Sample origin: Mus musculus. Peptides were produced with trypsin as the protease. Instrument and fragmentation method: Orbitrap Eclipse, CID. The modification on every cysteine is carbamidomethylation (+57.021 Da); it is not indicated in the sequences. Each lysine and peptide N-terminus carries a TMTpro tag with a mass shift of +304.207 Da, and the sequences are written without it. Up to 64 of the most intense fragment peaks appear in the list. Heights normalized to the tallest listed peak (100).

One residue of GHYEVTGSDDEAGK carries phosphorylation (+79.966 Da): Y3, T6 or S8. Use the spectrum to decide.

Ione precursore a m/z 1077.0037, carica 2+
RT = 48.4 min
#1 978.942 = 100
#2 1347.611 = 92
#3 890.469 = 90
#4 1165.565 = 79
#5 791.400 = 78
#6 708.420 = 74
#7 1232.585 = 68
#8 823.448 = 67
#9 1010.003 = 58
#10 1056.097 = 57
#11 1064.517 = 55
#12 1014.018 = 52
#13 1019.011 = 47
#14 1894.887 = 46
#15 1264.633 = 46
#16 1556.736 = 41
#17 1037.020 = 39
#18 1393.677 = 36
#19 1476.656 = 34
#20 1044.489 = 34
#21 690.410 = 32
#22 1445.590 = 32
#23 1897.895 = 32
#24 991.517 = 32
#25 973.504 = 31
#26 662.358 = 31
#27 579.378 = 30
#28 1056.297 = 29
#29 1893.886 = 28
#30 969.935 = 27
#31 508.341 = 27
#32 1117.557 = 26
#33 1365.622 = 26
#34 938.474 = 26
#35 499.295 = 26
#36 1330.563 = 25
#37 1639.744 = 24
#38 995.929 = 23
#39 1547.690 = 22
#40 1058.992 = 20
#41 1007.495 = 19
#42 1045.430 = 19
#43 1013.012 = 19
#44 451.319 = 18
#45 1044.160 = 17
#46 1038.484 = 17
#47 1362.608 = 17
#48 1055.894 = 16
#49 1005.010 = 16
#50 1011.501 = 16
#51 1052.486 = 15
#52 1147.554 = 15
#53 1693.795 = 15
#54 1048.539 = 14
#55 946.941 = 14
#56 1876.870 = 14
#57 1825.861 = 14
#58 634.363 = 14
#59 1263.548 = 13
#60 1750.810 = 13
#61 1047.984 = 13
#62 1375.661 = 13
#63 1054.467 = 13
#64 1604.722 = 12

The peptide is GHYEVTGS(+79.97)DDEAGK; the site is S8. Modification at S8 explains b6 at 991.517 and b7 at 1048.539; modification at T6 does not. The evidence from b4 at 791.400, b5 at 890.469 and b6 at 991.517 fits S8 and not Y3.

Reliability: confident
Fragment assignments:
ion	m/z
y1	451.319
b2	499.295
y2	508.341
y3	579.378
a3	634.363
b3	662.358
y4-H2O	690.410
y4	708.420
b4	791.400
y5	823.448
b5	890.469
y6	938.474
b6-H2O	973.504
b6	991.517
y7-H3PO4	1007.495
b7	1048.539
y8-H3PO4	1064.517
b8-H3PO4	1117.557
y9-H3PO4	1165.565
b9-H3PO4	1232.585
y9	1263.548
y10-H3PO4	1264.633
b9	1330.563
b10-H3PO4	1347.611
y10	1362.608
y11-H3PO4	1393.677
b10	1445.590
b11-H3PO4	1476.656
b12-H3PO4	1547.690
y12-H3PO4	1556.736
b13-H3PO4	1604.722
y13-H3PO4	1693.795